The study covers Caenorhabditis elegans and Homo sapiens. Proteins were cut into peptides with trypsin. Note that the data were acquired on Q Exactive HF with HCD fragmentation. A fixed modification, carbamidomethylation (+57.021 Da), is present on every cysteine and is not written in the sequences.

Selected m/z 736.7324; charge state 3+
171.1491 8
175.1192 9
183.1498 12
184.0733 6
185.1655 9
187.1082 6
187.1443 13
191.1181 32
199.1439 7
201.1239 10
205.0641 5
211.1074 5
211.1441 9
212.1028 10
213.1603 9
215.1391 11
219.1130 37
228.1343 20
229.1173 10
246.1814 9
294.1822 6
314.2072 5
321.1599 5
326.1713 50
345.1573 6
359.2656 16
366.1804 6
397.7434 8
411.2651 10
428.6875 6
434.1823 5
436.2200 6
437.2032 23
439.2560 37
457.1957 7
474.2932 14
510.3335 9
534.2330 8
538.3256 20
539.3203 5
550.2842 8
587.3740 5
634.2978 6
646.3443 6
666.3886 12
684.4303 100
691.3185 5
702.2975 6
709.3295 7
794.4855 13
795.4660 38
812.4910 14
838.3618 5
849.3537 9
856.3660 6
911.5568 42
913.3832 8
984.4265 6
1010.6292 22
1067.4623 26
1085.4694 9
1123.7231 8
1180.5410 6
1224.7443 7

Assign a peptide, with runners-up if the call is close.
FAFGGTAGM[+15.9949]GATLVVQPLDLVK
Match confidence: 0.99

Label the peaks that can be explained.
* 684.4303 = y6
* 326.1713 = int(PLD)
* 911.5568 = y8
* 795.4660 = y7-17
* 219.1130 = b2
* 439.2560 = int(PLDL)
* 191.1181 = a2
* 1067.4623 = b12-18
* 1010.6292 = y9
* 538.3256 = int(PLDLV)
* 228.1343 = int(VQ)
* 359.2656 = y3
* 474.2932 = y4
* 812.4910 = y7
* 794.4855 = y7-18
* 187.1443 = int(TL-28)
* 183.1498 = int(PL-28)
* 215.1391 = int(TL)
* 229.1173 = int(LD)
* 201.1239 = int(LD-28)
* 246.1814 = y2
* 185.1655 = int(LV-28)
* 1085.4694 = b12
* 211.1441 = int(PL)
* 213.1603 = int(LV)
* 397.7434 = y7-18(2+)
* 171.1491 = int(VV-28)
* 913.3832 = b10
* 1123.7231 = y10
* 199.1439 = int(VV)
* 1224.7443 = y11
* 709.3295 = b8
* 634.2978 = b7-18
* 984.4265 = b11
* 856.3660 = b9
* 1180.5410 = b13-18
* 366.1804 = b3
* 587.3740 = y5
* 205.0641 = int(GM[+15.9949])
* 691.3185 = b8-18
* 314.2072 = int(TLV)
* 838.3618 = b9-18